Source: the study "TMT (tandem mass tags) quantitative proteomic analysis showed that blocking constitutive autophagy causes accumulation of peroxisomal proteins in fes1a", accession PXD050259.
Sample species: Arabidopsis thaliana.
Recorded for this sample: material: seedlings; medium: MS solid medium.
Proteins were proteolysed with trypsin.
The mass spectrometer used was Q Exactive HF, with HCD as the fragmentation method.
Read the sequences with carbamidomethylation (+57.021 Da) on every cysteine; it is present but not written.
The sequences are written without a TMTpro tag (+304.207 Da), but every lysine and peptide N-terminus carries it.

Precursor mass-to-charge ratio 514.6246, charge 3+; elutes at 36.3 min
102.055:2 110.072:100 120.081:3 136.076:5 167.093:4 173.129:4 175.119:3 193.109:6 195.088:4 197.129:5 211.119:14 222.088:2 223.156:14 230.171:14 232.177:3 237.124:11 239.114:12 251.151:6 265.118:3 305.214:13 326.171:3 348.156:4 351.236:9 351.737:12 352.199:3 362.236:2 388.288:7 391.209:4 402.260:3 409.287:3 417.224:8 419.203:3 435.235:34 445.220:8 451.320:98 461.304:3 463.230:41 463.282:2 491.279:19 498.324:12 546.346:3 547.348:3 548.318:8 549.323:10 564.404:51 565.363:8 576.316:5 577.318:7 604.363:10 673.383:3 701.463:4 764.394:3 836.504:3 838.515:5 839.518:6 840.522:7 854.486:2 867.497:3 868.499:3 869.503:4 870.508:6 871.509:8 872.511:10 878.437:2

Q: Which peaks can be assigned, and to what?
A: {"451.32": "y1 +K", "565.36": "y2 +N", "362.24": "b1 +G", "491.28": "b2 +E", "604.36": "b3 +I", "764.39": "b4 +C", "878.44": "b5 +N", "547.35": "y2-H2O", "463.28": "a2", "102.06": "immonium E", "305.21": "tag ion"}

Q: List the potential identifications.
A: GEICNVNK
Match confidence: near certain
Alternatives: none close

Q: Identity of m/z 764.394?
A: The ion observed at m/z 764.394 is b4. It represents the first 4 residues (GEIC), charge 1+.

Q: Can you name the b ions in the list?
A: b1, b2, b3, b4 and b5.

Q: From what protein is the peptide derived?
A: Peptidyl-prolyl cis-trans isomerase CYP26-2, chloroplastic (CYP26-2, F4HTT6), residues 184 to 191; it is shared, with other genes numbering 3.